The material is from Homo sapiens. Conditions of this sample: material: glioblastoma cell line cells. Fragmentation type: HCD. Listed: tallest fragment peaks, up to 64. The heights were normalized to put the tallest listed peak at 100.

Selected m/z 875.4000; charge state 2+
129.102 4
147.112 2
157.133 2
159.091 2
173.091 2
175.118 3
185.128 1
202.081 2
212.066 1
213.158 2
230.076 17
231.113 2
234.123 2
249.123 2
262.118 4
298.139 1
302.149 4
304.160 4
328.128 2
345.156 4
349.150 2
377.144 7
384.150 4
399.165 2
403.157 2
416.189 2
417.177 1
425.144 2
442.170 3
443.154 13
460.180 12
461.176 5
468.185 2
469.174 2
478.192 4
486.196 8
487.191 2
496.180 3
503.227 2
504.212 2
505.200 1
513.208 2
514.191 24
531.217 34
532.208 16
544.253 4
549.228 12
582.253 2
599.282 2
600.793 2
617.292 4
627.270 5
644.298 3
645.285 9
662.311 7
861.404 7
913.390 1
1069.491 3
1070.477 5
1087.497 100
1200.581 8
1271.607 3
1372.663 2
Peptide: DNFTAIPEGTNGVEER as its M+1 isotope [highly likely, 90%]
Modified residues: none
Calculated monoisotopic mass: 1747.8013 Da
Matched intensity: 67%
Bonds covered: 8 of 15
Protein: Dihydropyrimidinase-related protein 3 (DPYSL3, Q14195)
Location: 346-361
Measured neutral mass: 1748.785 Da (M+1 peak)
Fragment assignments: 157.13 = internal-AI-CO | 173.09 = internal-TA | 175.12 = y1 | 185.13 = internal-AI | 202.08 = a2 | 212.07 = b2-H2O | 230.08 = b2 | 231.11 = internal-FT-H2O | 234.12 = internal-NF-CO | 249.12 = internal-FT | 262.12 = internal-NF | 304.16 = y2 | 349.15 = a3 | 377.14 = b3 | 460.18 = b4-H2O | 478.19 = b4 | 531.22 = b5-H2O | 544.25 = y10++ | 549.23 = b5 | 600.79 = y11++ | 644.30 = b6-H2O | 645.29 = b6-NH3 | 662.31 = b6 | 861.40 = y8 | 1069.49 = y10-H2O | 1070.48 = y10-NH3 | 1087.50 = y10 | 1200.58 = y11 | 1271.61 = y12 | 1372.66 = y13